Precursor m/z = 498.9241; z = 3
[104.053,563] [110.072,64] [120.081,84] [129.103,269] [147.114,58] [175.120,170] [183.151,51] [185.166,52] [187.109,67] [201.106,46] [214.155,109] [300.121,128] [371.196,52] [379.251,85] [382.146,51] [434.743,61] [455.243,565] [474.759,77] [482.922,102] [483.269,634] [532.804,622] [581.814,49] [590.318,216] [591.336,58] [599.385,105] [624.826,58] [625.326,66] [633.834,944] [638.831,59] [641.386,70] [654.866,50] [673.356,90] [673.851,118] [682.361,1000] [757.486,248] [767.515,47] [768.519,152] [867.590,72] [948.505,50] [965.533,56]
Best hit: MPSDVPHSLEARR (secure, 99%)
Mods: none; Formula: C62H103N21O20S; Matched intensity: 75%; Bond coverage: 7 of 12; Organism: Acididesulfobacillus acetoxydans; Order not fixed by the main ion series: H7-R12
Ions assigned: y1 = 175.120, y7(2+) = 434.743, y8 = 965.533, y8(2+) = 483.269, y9(2+) = 532.804, y10(2+) = 590.318, y11(2+) = 633.834, y12(2+) = 682.361, y12(3+) = 455.243, y8-17 = 948.505, y8-17(2+) = 474.759, y11-18(2+) = 624.826, y11-17(2+) = 625.326, y12-18(2+) = 673.356, y12-17(2+) = 673.851, a2 = 201.106, internal PSD = 300.121, Imm-M = 104.053, Imm-H = 110.072

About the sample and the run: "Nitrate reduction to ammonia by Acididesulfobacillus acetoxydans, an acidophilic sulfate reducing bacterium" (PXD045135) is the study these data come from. The biological source of the sample is Acididesulfobacillus acetoxydans. Sample details: strain: DSM 29876; material: cells; medium: anoxic basal medium with glycerol and yeast extract; time: mid-exponential phase; treatment: nitrate as electron acceptor (20 mM nitrate). Protein digestion was performed with trypsin. Acquired on Orbitrap Exploris 480 with HCD.